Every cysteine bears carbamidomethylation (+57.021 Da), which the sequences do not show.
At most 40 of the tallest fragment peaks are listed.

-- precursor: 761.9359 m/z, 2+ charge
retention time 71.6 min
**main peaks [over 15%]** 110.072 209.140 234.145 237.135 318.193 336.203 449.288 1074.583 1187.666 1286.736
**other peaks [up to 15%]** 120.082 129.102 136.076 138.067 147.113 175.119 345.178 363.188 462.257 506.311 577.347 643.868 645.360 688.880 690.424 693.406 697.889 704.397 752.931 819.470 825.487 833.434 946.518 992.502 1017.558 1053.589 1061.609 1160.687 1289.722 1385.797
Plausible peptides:
* HVVLGAIENKVESK (near certain)
Modified residues: none; Mass error: +3.8 ppm; Bonds covered: 12 of 13; From protein: N-alpha-acetyltransferase 10 (NAA10, P41227); Location: 170-183; Measured neutral mass: 1521.857 Da
Assignments: 147.113 -> y1 +K, 234.145 -> y2 +S, 363.188 -> y3 +E, 462.257 -> y4 +V, 704.397 -> y6 +NK, 833.434 -> y7 +E, 946.518 -> y8 +I, 1017.558 -> y9 +A, 1074.583 -> y10 +G, 1187.666 -> y11 +L, 1286.736 -> y12 +V, 643.868 -> y12²⁺, 1385.797 -> y13 +V, 693.406 -> y13²⁺, 237.135 -> b2 +HV, 336.203 -> b3 +V, 449.288 -> b4 +L, 506.311 -> b5 +G, 577.347 -> b6 +A, 690.424 -> b7 +I, 819.470 -> b8 +E, 1061.609 -> b10 +NK, 1160.687 -> b11 +V, 1289.722 -> b12 +E, 645.360 -> b12²⁺, 688.880 -> b13²⁺ +S, 129.102 -> y1-H2O, 345.178 -> y3-H2O, 318.193 -> b3-H2O, 209.140 -> a2, 752.931 -> precursor-H2O²⁺, 110.072 -> immonium H

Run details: Sample organism: Homo sapiens. Conditions of this sample: material: glioblastoma cell line cells. Fragmentation: HCD.